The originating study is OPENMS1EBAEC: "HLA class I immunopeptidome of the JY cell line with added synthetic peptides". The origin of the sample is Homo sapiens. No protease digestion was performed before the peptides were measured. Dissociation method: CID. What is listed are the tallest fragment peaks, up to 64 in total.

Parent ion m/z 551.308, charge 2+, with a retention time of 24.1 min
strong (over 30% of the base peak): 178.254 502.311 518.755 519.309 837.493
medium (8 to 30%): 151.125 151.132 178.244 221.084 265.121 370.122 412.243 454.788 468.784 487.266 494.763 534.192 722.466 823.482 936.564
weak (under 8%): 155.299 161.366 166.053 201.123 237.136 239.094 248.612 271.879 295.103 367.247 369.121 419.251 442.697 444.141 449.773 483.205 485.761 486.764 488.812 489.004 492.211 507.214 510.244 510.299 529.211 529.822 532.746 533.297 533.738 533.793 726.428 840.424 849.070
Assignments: [(519.31, "prec-CH4SO^2+"), (837.49, "b7"), (468.78, "b8^2+"), (494.76, "y8^2+"), (936.56, "b8"), (265.12, "y2"), (722.47, "b6"), (419.25, "b7^2+"), (166.05, "y1"), (485.76, "y8-H2O^2+"), (367.25, "b3"), (201.12, "y2-CH4SO")]
Shortlist:
1) IPRKNLDVM(ox) 99%
Chemical formula: C47H84N14O14S; Calculated mass: 1100.6012 Da; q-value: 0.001; Order not shown by the fragments: P2-R3, K4-L6